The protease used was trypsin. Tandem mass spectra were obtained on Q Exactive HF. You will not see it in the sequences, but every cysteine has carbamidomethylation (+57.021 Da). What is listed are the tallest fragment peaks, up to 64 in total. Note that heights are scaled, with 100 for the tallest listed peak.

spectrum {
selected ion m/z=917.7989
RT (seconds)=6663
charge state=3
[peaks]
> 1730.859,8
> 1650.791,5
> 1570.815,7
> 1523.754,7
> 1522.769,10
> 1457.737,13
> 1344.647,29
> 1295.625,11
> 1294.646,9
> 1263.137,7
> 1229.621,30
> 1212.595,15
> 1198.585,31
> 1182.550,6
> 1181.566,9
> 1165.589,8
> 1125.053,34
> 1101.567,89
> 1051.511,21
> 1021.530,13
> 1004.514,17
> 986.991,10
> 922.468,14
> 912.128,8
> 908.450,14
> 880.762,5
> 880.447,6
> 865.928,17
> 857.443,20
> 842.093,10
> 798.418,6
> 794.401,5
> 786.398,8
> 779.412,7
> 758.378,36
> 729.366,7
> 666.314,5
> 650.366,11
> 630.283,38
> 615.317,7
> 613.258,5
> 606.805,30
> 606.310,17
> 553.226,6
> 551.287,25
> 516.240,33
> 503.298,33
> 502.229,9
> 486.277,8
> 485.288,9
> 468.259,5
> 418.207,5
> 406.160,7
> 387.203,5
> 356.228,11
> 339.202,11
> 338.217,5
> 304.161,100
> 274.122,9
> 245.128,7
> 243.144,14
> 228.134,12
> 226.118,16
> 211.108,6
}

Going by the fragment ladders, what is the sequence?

Precursor neutral mass is 2750.375 Da (m/z 917.7989, charge state 3+).

y series, read from the C-terminus, beginning at water plus a proton (19.018):
y2 304.161: +285.143 = a gap that could be E + R, or V + W
y4 516.240: +212.079 = a gap that could be D + P
y5 630.283: +114.043 = N
y6 758.378: +128.095 = K
y7 857.443: +99.065 = V
y8 1004.514: +147.071 = F
y9 1101.567: +97.053 = P
y10 1229.621: +128.054 = Q
y11 1344.647: +115.026 = D
y12 1457.737: +113.090 = L/I
y13 1570.815: +113.078 = L/I
y14 1730.859: +160.044 = C(+57.02)
What is left from the last y ion to MH+: 1020.52 = a gap that this step does not resolve

b series | from N-terminus | start H+ (1.007):
b2 228.134: +227.127 = a gap that could be A + R, or L/I + N, or Q + V
b3 356.228: +128.094 = K
b4 503.298: +147.070 = F
b5 650.366: +147.068 = F
b6 779.412: +129.046 = E
b7 908.450: +129.038 = E
b8 1021.530: +113.080 = L/I
b9 1181.566: +160.036 = C(+57.02)
b10 1294.646: +113.080 = L/I
b12 1522.769: +228.123 = a gap that could be D + L/I, or E + V

Together the steps give [gap 227.127]KFFEELCLLDQPFVKN[gap 212.079][gap 285.143], with each open stretch written as its mass. I and L are not distinguished.

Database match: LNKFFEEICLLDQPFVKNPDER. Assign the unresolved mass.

227.127: LN, 227.127 by calculation
212.079: PD, 212.080 by calculation
285.143: ER, 285.144 by calculation
Calculated mass 2750.374 Da; observed 2750.375 Da.

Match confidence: 0.99
Peaks accounted for: y2 304.161; y4 516.240; y5 630.283; y6 758.378; y7 857.443; y8 1004.514; y9 1101.567; y9 2+ 551.287; y10 1229.621; y10 2+ 615.317; y11 1344.647; y12 1457.737; y12 2+ 729.366; y13 1570.815; y14 1730.859; y14 2+ 865.928; y15 2+ 922.468; y16 2+ 986.991; y17 2+ 1051.511; y18 2+ 1125.053; y19 2+ 1198.585; y20 3+ 842.093; b2 228.134; b3 356.228; b4 503.298; b5 650.366; b6 779.412; b7 908.450; b8 1021.530; b9 1181.566; b10 1294.646; b12 1522.769; y5-NH3 613.258; y10-NH3 1212.595; y10-H2O 2+ 606.310; y10-NH3 2+ 606.805; b2-NH3 211.108; b3-H2O 338.217; b3-NH3 339.202; b4-H2O 485.288; b4-NH3 486.277; b4-H2O 2+ 243.144; p-NH3 3+ 912.128; int QP 226.118; int PF 245.128; int IC 274.122; int ICL 387.203; int FEE 406.160; int CLLD 502.229; int FFEE 553.226